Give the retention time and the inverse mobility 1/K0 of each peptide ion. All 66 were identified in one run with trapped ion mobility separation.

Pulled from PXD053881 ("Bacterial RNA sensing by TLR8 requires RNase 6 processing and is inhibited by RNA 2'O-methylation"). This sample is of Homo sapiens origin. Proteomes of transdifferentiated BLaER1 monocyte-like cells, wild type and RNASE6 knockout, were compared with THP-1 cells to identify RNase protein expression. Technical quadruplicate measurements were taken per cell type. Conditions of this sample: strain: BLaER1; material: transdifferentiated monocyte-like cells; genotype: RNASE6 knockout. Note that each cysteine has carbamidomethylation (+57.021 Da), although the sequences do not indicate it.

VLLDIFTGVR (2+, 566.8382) RT 81.4 min; 1/K0 = 0.862
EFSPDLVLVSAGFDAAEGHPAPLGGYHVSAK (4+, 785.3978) RT 83.7 min; 1/K0 = 0.997
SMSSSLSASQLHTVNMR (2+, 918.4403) RT 40.9 min; 1/K0 = 1.205
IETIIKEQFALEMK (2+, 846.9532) RT 60.7 min; 1/K0 = 1.095
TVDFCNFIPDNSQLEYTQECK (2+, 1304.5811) RT 79.4 min; 1/K0 = 1.289
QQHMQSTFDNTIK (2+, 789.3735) RT 19.8 min; 1/K0 = 1.000
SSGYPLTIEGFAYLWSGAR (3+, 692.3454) RT 91.6 min; 1/K0 = 0.928
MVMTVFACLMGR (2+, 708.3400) RT 86.1 min; 1/K0 = 0.979
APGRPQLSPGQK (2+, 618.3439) RT 8.3 min; 1/K0 = 0.937
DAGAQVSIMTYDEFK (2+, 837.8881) RT 71.5 min; 1/K0 = 1.070
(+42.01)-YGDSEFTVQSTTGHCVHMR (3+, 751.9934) RT 42.1 min; 1/K0 = 0.951
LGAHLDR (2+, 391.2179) RT 20.1 min; 1/K0 = 0.753
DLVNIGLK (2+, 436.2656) RT 56.3 min; 1/K0 = 0.781
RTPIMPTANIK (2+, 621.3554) RT 25.6 min; 1/K0 = 0.929
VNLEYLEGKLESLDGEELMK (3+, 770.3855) RT 85.3 min; 1/K0 = 0.911
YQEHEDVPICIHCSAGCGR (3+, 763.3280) RT 30.1 min; 1/K0 = 0.907
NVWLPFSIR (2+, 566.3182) RT 82.4 min; 1/K0 = 0.869
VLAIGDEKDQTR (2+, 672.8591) RT 15.6 min; 1/K0 = 0.990
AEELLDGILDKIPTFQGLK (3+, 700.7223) RT 90.6 min; 1/K0 = 0.923
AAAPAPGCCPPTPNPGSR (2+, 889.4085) RT 23.9 min; 1/K0 = 1.066
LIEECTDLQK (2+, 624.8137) RT 25.8 min; 1/K0 = 0.925
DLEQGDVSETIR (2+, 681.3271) RT 36.0 min; 1/K0 = 0.943
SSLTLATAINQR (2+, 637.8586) RT 46.7 min; 1/K0 = 0.954
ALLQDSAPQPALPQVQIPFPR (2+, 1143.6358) RT 85.3 min; 1/K0 = 1.250
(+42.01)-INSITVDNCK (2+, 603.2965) RT 34.2 min; 1/K0 = 0.887
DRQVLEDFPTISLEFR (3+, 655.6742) RT 83.8 min; 1/K0 = 0.835
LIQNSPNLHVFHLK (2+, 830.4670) RT 46.9 min; 1/K0 = 1.126
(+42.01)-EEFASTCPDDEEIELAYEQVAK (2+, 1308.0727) RT 84.2 min; 1/K0 = 1.274
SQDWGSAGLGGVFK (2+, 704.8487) RT 67.4 min; 1/K0 = 0.961
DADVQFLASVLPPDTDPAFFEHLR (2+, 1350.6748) RT 91.2 min; 1/K0 = 1.414
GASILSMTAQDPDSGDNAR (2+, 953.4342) RT 57.5 min; 1/K0 = 1.101
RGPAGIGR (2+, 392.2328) RT 4.4 min; 1/K0 = 0.743
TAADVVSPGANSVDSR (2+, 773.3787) RT 23.9 min; 1/K0 = 0.991
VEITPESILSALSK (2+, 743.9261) RT 89.7 min; 1/K0 = 1.017
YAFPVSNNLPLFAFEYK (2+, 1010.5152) RT 89.7 min; 1/K0 = 1.196
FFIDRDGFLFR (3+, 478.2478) RT 80.5 min; 1/K0 = 0.731
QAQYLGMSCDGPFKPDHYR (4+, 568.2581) RT 47.0 min; 1/K0 = 0.822
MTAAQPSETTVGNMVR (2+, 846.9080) RT 39.8 min; 1/K0 = 1.049
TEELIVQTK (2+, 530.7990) RT 24.4 min; 1/K0 = 0.853
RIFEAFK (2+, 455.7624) RT 26.0 min; 1/K0 = 0.840
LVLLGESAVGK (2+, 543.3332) RT 51.3 min; 1/K0 = 0.885
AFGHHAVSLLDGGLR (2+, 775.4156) RT 42.7 min; 1/K0 = 1.049
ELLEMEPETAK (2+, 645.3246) RT 43.2 min; 1/K0 = 0.933
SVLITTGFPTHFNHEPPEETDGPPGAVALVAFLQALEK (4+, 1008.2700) RT 94.9 min; 1/K0 = 0.977
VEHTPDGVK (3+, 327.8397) RT 5.7 min; 1/K0 = 0.687
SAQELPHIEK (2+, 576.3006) RT 18.0 min; 1/K0 = 0.904
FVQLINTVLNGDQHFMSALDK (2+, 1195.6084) RT 87.0 min; 1/K0 = 1.364
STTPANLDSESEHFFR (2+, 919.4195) RT 50.7 min; 1/K0 = 1.112
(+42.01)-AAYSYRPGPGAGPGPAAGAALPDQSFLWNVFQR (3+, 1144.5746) RT 90.6 min; 1/K0 = 1.073
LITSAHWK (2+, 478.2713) RT 17.4 min; 1/K0 = 0.840
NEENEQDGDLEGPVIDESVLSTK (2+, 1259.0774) RT 68.2 min; 1/K0 = 1.259
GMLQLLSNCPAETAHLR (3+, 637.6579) RT 67.8 min; 1/K0 = 0.902
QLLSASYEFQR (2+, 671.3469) RT 52.2 min; 1/K0 = 0.965
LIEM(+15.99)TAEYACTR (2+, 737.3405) RT 29.0 min; 1/K0 = 1.008
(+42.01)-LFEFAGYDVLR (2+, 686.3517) RT 91.9 min; 1/K0 = 0.954
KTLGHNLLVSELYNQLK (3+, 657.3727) RT 67.8 min; 1/K0 = 0.865
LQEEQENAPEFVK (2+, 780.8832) RT 34.1 min; 1/K0 = 1.023
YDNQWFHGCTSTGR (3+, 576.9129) RT 33.5 min; 1/K0 = 0.828
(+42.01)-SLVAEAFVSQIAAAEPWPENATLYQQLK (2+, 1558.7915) RT 95.4 min; 1/K0 = 1.536
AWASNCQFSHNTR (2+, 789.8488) RT 15.6 min; 1/K0 = 1.027
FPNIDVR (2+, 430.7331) RT 42.7 min; 1/K0 = 0.765
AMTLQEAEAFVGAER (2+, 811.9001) RT 74.8 min; 1/K0 = 1.020
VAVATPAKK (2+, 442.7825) RT 6.2 min; 1/K0 = 0.797
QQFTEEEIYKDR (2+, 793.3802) RT 30.3 min; 1/K0 = 1.039
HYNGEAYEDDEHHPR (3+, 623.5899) RT 6.7 min; 1/K0 = 0.885
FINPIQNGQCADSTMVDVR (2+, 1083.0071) RT 65.8 min; 1/K0 = 1.180